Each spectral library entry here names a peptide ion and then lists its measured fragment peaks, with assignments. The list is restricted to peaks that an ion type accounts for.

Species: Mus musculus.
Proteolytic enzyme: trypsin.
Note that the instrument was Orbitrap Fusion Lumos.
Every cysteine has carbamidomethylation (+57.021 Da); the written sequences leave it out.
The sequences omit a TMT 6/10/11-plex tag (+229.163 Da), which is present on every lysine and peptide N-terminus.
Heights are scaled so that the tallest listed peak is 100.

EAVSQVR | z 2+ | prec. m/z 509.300
158.093;24 [y1-NH3]
175.119;75 [y1]
230.171;100 [intact tag]
257.161;9 [y2-NH3]
331.219;11 [a1]
359.214;16 [b1]
430.251;25 [b2]
489.280;6 [y4]
500.295;11 [prec-H2O^2]
529.319;32 [b3]
588.350;6 [y5]
598.340;9 [b4-H2O]
616.352;20 [b4]
659.385;23 [y6]
716.415;8 [a5]
726.399;6 [b5-H2O]
744.411;17 [b5]
How sure: 0.99

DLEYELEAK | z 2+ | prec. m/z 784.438
136.076;32 [Y immonium]
230.170;100 [intact tag]
345.198;86 [b1]
376.276;57 [y1]
430.287;21 [a2]
447.313;47 [y2]
458.282;22 [b2]
559.329;14 [a3]
576.357;21 [y3]
587.324;72 [b3]
689.439;10 [y4]
722.394;15 [a4]
750.389;26 [b4]
775.431;10 [prec-H2O^2]
818.483;12 [y5]
851.435;17 [a5]
879.429;71 [b5]
981.545;27 [y6]
992.512;28 [b6]
1110.590;9 [y7]
1121.554;33 [b7]
1192.595;11 [b8]
1223.675;10 [y8]
How sure: 0.99